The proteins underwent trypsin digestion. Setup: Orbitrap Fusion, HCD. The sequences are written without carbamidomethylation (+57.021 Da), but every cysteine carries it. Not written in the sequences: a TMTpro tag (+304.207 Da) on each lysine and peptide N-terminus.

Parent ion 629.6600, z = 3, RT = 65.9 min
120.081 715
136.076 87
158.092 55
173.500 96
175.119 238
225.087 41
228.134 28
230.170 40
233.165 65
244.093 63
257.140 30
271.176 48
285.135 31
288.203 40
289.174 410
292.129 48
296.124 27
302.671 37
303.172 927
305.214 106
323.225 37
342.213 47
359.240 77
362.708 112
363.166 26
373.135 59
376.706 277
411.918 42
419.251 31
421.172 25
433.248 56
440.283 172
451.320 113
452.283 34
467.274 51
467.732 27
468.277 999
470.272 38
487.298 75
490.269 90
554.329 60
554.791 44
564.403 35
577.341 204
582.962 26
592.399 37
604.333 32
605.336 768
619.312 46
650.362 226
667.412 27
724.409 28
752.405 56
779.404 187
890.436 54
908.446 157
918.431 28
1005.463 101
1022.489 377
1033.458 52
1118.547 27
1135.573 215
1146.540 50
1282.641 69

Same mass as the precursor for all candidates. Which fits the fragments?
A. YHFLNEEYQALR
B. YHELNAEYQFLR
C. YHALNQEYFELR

A

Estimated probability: 99%
Labelled peaks: b1 468.277, b2²⁺ 303.172, b2 605.336, F immonium 120.081, y8 1022.489, b3²⁺ 376.706, y1 175.119, y5 650.362, y9 1135.573, a2 577.341, y6 779.404, a1 440.283, y7 908.446, cleaved tag 305.214, y8-NH3 1005.463, b5²⁺ 490.269, Y immonium 136.076, y3 359.240, y4 487.298, y10 1282.641, internal NE 244.093, internal NEE 373.135, b3 752.405, b4²⁺ 433.248, y1-NH3 158.092, y7-H2O 890.436, y2-NH3 271.176, internal YQ 292.129, y3-NH3 342.213, b7²⁺ 619.312, b6²⁺ 554.791, y2 288.203, y4-NH3 470.272, internal HF 285.135, internal HF-CO 257.140, internal LN 228.134, a3 724.409, y9-NH3 1118.547, internal YQA 363.166, internal EYQ 421.172